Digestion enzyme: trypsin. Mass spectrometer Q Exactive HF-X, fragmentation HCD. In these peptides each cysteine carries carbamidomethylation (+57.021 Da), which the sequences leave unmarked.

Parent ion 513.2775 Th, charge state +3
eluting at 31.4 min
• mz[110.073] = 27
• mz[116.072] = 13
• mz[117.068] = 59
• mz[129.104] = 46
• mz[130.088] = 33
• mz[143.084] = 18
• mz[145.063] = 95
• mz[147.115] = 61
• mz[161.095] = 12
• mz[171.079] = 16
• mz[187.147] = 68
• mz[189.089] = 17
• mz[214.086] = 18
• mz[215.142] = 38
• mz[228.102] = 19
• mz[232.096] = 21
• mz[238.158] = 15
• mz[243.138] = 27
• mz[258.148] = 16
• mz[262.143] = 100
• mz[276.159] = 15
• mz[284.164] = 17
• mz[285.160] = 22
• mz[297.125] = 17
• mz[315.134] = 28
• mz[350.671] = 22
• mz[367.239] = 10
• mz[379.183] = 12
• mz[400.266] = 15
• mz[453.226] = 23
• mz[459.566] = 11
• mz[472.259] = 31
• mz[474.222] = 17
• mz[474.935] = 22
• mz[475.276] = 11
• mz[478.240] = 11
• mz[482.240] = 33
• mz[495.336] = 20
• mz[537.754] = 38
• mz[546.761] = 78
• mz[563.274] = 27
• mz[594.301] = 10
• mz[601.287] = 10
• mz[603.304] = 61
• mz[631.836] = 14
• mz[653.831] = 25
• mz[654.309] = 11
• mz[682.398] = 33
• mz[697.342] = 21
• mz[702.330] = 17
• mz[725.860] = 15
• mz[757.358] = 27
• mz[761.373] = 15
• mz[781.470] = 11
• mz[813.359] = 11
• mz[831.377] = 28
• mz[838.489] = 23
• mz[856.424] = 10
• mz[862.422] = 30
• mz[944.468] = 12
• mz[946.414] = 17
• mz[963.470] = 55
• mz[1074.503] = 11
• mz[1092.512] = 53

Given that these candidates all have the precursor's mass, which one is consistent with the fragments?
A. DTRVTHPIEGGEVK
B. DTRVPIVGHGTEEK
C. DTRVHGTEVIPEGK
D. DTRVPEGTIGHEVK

Candidate B. Matched ions (b and y): 2 for A, 13 for B, 2 for C and 5 for D.

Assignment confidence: confident, 99%
Peak annotations: 147.12 = y1; 276.16 = y2; 563.27 = y5; 350.67 = y6^2+; 757.36 = y7; 379.18 = y7^2+; 856.42 = y8; 474.94 = y13^3+; 472.26 = b4; 285.16 = b5^2+; 682.40 = b6; 781.47 = b7; 838.49 = b8; 631.84 = b12^2+; 129.10 = y1-H2O; 130.09 = y1-NH3; 258.15 = y2-H2O; 189.09 = a2; 367.24 = int PIVG; 110.07 = imm H
Apparently also in the isolation window: SGSTIETTMRPDDK, charge 3, m/z 513.25; its peaks: 145.06 = b2; 232.10 = b3; 262.14 = y2; 761.37 = y6; 862.42 = y7; 963.47 = y8; 1092.51 = y9